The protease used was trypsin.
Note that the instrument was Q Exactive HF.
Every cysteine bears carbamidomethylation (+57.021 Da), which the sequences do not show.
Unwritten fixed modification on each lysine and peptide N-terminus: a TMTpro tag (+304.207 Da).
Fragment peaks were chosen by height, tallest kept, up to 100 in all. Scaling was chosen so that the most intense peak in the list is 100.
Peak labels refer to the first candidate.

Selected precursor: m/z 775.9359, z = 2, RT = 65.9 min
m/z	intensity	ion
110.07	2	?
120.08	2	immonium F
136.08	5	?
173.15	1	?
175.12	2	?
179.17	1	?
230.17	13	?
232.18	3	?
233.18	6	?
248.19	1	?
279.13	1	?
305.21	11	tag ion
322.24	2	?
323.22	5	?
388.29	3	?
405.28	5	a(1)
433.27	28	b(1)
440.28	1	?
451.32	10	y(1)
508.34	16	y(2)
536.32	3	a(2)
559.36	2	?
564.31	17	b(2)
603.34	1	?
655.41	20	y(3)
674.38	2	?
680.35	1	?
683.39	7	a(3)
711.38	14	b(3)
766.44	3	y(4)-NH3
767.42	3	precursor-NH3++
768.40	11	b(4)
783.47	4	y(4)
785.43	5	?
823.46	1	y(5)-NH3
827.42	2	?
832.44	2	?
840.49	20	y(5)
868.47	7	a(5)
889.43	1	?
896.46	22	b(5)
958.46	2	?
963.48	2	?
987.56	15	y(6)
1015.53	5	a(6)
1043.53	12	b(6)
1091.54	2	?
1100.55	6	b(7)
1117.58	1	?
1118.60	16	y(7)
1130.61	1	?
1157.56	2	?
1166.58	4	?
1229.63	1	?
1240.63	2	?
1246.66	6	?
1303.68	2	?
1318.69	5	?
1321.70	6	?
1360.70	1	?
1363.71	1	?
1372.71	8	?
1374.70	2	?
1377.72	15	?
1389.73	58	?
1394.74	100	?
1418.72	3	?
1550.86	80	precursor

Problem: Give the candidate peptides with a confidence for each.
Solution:
1. QMFGQFGK (very high)

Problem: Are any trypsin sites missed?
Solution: No missed cleavages.

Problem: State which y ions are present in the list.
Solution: y1, y2, y3, y4, y5, y6 and y7.

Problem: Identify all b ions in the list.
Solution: b1, b2, b3, b4, b5, b6 and b7.

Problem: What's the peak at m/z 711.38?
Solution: Peak m/z 711.38 -> b(3): the first 3 residues (QMF), charge 1+.